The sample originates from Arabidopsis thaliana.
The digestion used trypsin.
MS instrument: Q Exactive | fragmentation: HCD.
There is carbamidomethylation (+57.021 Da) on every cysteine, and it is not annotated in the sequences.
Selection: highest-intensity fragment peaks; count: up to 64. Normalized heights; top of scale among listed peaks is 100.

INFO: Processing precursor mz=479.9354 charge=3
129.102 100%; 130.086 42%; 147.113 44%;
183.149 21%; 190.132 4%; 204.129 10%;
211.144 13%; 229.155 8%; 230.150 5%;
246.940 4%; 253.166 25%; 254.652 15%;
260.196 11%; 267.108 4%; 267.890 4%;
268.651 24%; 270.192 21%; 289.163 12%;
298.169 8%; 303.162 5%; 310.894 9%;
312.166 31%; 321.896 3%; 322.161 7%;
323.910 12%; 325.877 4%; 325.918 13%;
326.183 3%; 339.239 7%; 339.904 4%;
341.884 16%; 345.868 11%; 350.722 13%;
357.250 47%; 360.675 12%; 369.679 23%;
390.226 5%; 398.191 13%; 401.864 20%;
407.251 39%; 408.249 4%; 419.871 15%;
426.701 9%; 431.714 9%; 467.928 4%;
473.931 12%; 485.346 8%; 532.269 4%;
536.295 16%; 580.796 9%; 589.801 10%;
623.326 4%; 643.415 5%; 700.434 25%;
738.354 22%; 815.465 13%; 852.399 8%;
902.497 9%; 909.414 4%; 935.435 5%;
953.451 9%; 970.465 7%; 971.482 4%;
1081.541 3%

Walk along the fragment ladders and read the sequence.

At charge 3+, a precursor m/z of 479.9354 gives a neutral mass of 1436.784 Da.

y series from the C-terminal end, starting value H2O + H+ (19.018):
y1 147.113: +128.095 = K
y2 260.196: +113.083 = L/I
y3 357.250: +97.054 = P
y4 485.346: +128.096 = K
y6 643.415: +158.069 = a mass that would fit A + S, or G + T
y7 700.434: +57.019 = G
y8 815.465: +115.031 = D
y9 902.497: +87.032 = S
Subtracting the last y ion from MH+: 535.29 = an unassigned stretch

Reading the b ions from the N-terminus, with a proton (1.007) as the start:
b2 270.192: +269.185 = a mass that would fit L/I + R
b3 407.251: +137.059 = H
b4 536.295: +129.044 = E
b5 623.326: +87.031 = S
b6 738.354: +115.028 = D
b? 852.399: +114.045 = a mass that would fit N, or G + G
b? 953.451: +101.052 = T
b? 1081.541: +128.090 = K
Whole peptide (MH+, less water) minus the last b ion: 338.24 = an unassigned stretch

Joining the ladders at b 852.399 and y 643.415: 57.02 = G

These steps get as far as [269.185 Da]HESDGGTKPLK, leaving the gaps open. Mass does not tell L from I, so L stands for either.

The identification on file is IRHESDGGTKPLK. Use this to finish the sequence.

269.185 = IR (calculated 269.185)
Whole peptide: calculated 1436.774 Da, measured 1436.784.

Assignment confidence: 90%
Peak labels: 147.113 y1 | 260.196 y2 | 357.250 y3 | 485.346 y4 | 643.415 y6 | 700.434 y7 | 350.722 y7^2+ | 815.465 y8 | 902.497 y9 | 270.192 b2 | 407.251 b3 | 204.129 b3^2+ | 536.295 b4 | 268.651 b4^2+ | 623.326 b5 | 312.166 b5^2+ | 738.354 b6 | 369.679 b6^2+ | 398.191 b7^2+ | 852.399 b8 | 426.701 b8^2+ | 953.451 b9 | 1081.541 b10 | 589.801 b11^2+ | 129.102 y1-H2O | 130.086 y1-NH3 | 339.239 y3-H2O | 253.166 b2-NH3 | 390.226 b3-NH3 | 303.162 b5-H2O^2+ | 360.675 b6-H2O^2+ | 935.435 b9-H2O | 532.269 b10-H2O^2+ | 580.796 b11-H2O^2+ | 473.931 precursor-H2O^3+ | 183.149 int(PL-CO) | 211.144 int(PL) | 230.150 int(TK) | 267.108 int(HE)